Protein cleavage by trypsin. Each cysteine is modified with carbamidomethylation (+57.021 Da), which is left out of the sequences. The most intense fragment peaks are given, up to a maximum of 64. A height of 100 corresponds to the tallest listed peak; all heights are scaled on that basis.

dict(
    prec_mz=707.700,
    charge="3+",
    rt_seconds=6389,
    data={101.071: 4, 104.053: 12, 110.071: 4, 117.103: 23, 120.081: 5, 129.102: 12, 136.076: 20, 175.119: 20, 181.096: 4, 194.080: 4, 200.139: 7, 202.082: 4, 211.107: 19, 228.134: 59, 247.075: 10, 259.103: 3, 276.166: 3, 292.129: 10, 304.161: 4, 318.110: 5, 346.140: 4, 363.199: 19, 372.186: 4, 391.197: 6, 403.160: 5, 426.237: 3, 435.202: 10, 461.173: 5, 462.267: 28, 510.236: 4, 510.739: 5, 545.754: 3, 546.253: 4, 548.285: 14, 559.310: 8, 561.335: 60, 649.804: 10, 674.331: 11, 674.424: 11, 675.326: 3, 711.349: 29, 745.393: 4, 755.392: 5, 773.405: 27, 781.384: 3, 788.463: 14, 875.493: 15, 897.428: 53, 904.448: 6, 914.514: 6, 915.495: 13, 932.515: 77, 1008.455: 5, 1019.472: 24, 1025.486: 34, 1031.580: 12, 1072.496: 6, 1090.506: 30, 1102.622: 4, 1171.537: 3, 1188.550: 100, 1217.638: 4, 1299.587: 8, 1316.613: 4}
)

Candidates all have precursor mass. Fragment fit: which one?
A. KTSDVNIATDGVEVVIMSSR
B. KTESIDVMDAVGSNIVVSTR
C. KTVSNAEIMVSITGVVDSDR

Answer: B (KTESIDVMDAVGSNIVVSTR).

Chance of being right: 0.99
Annotation: Imm-M 104.053, y1 175.119, int. SN 202.082, int. MD 247.075, int. GSN 259.103, y2 276.166, int. MDA 318.110, int. DVM 346.140, y3 363.199, int. GSNI 372.186, int. DVMD 461.173, y4 462.267, b9(2+) 510.236, b9(2+)+i 510.739, b10(2+) 545.754, b10(2+)+i 546.253, b5 559.310, y5 561.335, b6 674.331, y6 674.424, b7-H2O 755.392, b7 773.405, y7 788.463, y8 875.493, b8 904.448, y9-H2O 914.514, y9-NH3 915.495, y9 932.515, b9 1019.472, y10 1031.580, b10-H2O 1072.496, b10 1090.506, y11 1102.622, y12 1217.638, b13-NH3 1316.613
Looks chimeric with: VQYQWYLMER, charge 2, m/z 708.34; its peaks: b2 228.134, y2 304.161, b3 391.197, y3 435.202, y4 548.285, y5 711.349, y6 897.428, y7 1025.486, y8 1188.550